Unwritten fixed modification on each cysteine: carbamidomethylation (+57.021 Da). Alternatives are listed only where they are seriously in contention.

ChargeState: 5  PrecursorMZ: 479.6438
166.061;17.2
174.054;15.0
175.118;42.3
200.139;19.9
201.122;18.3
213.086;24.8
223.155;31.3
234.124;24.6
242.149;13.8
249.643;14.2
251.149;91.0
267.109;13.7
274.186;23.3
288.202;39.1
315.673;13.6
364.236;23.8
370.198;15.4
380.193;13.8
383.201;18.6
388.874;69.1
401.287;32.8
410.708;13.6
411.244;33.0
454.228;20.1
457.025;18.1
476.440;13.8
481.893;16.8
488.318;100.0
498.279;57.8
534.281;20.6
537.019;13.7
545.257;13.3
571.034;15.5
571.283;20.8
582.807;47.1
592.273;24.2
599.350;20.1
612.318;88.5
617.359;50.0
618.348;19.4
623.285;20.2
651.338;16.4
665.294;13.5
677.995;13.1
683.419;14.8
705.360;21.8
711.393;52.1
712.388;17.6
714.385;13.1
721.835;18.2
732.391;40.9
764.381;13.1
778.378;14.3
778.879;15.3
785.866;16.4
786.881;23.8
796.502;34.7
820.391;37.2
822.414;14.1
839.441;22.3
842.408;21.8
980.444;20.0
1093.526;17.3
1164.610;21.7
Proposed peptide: LHLHEW(+3.99)ICHPDLQVNSHVR (fairly high)
PTMs: oxidation to kynurenine on W6; Chemical formula: C105H160N34O29S; Calculated mass: 2393.1811 Da; Precursor mass error: +0.6 ppm; Share of listed intensity explained: 52%; Cleavages seen: 16 of 18; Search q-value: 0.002; Taxon: Mus musculus; Neutral mass: 2393.183 Da
Peak assignments:
175.12 y1
213.09 internal PD
223.16 a2
242.15 b4-18^2
249.64 y4^2
251.15 b2
267.11 internal HE
274.19 y2
315.67 b5^2
364.24 b3
380.19 internal LHE
388.87 y10^3
410.71 b6^2
411.24 y3
454.23 internal PDLQ
457.03 y18^5
498.28 y4
534.28 y9^2
582.81 y10^2
612.32 y5
651.34 y11^2
711.39 y6
721.84 b11^2
778.38 b12^2
778.88 y13-18^2
822.41 y7-17
839.44 y7
842.41 b13^2
1093.53 b8
1164.61 y10

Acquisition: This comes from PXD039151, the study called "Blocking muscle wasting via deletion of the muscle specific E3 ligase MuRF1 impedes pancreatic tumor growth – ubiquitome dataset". The sample was obtained from Mus musculus. Tibialis anterior muscles pooled per group (3-6 mice), proteins extracted and trypsin digested, diGly (K-ε-GG) peptides enriched with the PTMScan Ubiquitin Remnant Motif kit, LC-MS/MS on Orbitrap Fusion Lumos. The sample: material: tibialis anterior muscle (pooled); extract: diGly (K-ε-GG) ubiquitin remnant peptide enrichment. The digest was prepared with trypsin. The mass spectrometer used was Orbitrap Fusion Lumos, with HCD as the fragmentation method.